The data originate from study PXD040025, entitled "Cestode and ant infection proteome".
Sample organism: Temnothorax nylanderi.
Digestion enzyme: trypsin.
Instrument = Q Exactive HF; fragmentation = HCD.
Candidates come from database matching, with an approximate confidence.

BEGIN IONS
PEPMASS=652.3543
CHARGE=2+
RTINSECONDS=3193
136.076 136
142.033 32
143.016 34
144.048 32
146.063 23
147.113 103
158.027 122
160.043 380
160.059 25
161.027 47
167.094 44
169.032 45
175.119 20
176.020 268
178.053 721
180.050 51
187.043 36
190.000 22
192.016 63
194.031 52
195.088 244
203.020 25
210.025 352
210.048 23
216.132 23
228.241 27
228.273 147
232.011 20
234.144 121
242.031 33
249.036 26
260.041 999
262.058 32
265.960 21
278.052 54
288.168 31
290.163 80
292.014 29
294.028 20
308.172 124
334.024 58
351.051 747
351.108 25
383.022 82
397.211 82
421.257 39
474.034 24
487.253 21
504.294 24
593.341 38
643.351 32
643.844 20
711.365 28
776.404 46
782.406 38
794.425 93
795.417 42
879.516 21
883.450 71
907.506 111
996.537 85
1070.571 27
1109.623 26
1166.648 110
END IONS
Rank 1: HGILTASNLYSK [99%]
Modified residues: none
Mass error: +0.6 ppm
Matched intensity: 27%
Bonds covered: 10 of 11
Protein match: Transferrin (DBV15_00836, A0A4S2KKH7)
Ions assigned:
m/z 147.113: y1
m/z 234.144: y2
m/z 397.211: y3
m/z 711.365: y6
m/z 782.406: y7
m/z 883.450: y8
m/z 996.537: y9
m/z 1109.623: y10
m/z 1166.648: y11
m/z 195.088: b2
m/z 308.172: b3
m/z 421.257: b4
m/z 593.341: b6
m/z 794.425: b8
m/z 907.506: b9
m/z 1070.571: b10
m/z 216.132: y2-H2O
m/z 290.163: b3-H2O
m/z 504.294: b5-H2O
m/z 288.168: b6-H2O++
m/z 776.404: b8-H2O
m/z 167.094: a2
m/z 643.351: precursor-H2O++
m/z 643.844: precursor-NH3++
m/z 136.076: Imm-Y